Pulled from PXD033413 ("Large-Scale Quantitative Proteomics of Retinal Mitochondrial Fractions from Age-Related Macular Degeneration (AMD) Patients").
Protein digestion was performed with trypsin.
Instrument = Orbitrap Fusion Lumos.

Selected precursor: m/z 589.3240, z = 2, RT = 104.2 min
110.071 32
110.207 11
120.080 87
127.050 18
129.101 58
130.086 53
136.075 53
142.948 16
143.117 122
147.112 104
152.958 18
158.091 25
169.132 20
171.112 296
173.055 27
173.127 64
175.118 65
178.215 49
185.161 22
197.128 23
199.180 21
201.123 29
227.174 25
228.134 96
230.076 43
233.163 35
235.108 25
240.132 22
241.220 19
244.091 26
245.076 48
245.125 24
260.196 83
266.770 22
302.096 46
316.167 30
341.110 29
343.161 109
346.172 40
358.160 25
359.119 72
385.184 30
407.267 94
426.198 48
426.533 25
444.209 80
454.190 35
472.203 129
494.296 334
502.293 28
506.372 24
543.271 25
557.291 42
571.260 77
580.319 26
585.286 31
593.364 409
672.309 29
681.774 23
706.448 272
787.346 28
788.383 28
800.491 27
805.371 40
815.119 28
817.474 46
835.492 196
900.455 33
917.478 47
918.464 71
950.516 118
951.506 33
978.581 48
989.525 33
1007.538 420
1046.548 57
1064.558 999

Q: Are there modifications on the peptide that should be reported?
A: Yes, as follows: deamidation on N4.

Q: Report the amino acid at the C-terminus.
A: Lysine, i.e. K.

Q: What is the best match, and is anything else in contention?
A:
1. LGGN(deam)EIVSFLK (0.99)

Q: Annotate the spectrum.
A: 120.080 [Imm-F], 129.101 [y_1-H2O], 130.086 [y_1-NH3], 143.117 [a_2], 147.112 [y_1], 171.112 [b_2], 173.055 [internal GN(deam)], 228.134 [b_3], 230.076 [internal GGN(deam)], 235.108 [internal SF], 245.076 [internal N(deam)E], 260.196 [y_2], 302.096 [internal GN(deam)E], 343.161 [b_4], 358.160 [internal N(deam)EI], 359.119 [internal GGN(deam)E], 407.267 [y_3], 444.209 [a_5], 454.190 [b_5-H2O], 472.203 [b_5], 494.296 [y_4], 557.291 [a_6], 580.319 [p-H2O^2], 585.286 [b_6], 593.364 [y_5], 706.448 [y_6], 817.474 [y_7-H2O], 835.492 [y_7], 950.516 [y_8], 989.525 [y_9-H2O], 1007.538 [y_9], 1046.548 [y_10-H2O], 1064.558 [y_10]

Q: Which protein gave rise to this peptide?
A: Dolichol-phosphate mannosyltransferase subunit 1 (DPM1, O60762), residues 241 to 251.

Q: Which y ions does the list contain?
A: y1, y2, y3, y4, y5, y6, y7, y8, y9 and y10.

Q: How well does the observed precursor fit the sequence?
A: The error is -4.7 ppm, given a calculated m/z of 589.3268.

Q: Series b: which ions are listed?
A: b2, b3, b4, b5 and b6.